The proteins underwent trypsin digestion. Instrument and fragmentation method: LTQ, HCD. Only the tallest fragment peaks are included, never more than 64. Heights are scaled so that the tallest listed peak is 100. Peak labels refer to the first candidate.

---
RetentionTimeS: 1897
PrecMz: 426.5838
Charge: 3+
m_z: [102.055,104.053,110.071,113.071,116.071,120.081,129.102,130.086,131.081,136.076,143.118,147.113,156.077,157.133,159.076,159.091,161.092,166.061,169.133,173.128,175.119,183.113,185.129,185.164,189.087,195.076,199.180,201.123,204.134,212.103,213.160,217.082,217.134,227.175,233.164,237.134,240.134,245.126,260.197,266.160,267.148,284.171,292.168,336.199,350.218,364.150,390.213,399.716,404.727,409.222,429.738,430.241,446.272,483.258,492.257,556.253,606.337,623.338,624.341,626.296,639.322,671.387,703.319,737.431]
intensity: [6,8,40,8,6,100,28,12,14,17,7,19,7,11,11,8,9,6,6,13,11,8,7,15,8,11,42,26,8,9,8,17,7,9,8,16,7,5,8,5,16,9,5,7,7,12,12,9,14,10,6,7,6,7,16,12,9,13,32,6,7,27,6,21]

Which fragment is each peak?
147.113,y1
204.134,y2
390.213,y3
671.387,y6
336.199,y6++
404.727,y7++
159.076,b2
129.102,y1-H2O
130.086,y1-NH3
240.134,b3-H2O
131.081,a2
350.218,IVH internal
110.071,immonium H
159.091,immonium W

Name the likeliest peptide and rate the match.
#1 GTVIVHPAIWGK - almost certain, 99%

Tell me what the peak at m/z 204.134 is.
m/z 204.134 is y2: the last 2 residues (GK), charge 1+.

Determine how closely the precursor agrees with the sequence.
With a calculated m/z of 426.5837, the error comes to +0.3 ppm.